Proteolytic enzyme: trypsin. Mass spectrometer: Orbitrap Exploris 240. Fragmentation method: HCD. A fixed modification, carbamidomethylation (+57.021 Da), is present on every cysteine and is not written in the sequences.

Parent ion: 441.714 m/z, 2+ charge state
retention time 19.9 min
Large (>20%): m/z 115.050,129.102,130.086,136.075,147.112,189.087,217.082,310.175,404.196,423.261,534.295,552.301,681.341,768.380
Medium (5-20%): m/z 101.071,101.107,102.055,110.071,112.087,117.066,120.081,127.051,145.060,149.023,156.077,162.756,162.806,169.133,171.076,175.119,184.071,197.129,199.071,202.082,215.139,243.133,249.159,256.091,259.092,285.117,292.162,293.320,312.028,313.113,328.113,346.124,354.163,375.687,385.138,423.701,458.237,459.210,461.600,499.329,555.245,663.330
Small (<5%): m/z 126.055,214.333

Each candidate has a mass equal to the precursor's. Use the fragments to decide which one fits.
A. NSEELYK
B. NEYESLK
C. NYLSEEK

A
Matched b and y ions stand at 7 for A, 2 for B and 2 for C.

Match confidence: 99%
Fragment annotation: 101.11 [imm(K)] | 102.06 [imm(E)] | 129.10 [y1-H2O] | 130.09 [y1-NH3] | 136.08 [imm(Y)] | 147.11 [y1] | 184.07 [b2-H2O] | 189.09 [SE-CO internal] | 199.07 [SE-H2O internal] | 202.08 [b2] | 215.14 [EL-CO internal] | 217.08 [SE internal] | 243.13 [EL internal] | 259.09 [EE internal] | 292.16 [y2-H2O] | 310.18 [y2] | 313.11 [b3-H2O] | 328.11 [SEE-H2O internal] | 346.12 [SEE internal] | 375.69 [y6-H2O++] | 423.26 [y3] | 459.21 [SEEL internal] | 534.30 [y4-H2O] | 552.30 [y4] | 663.33 [y5-H2O] | 681.34 [y5] | 768.38 [y6]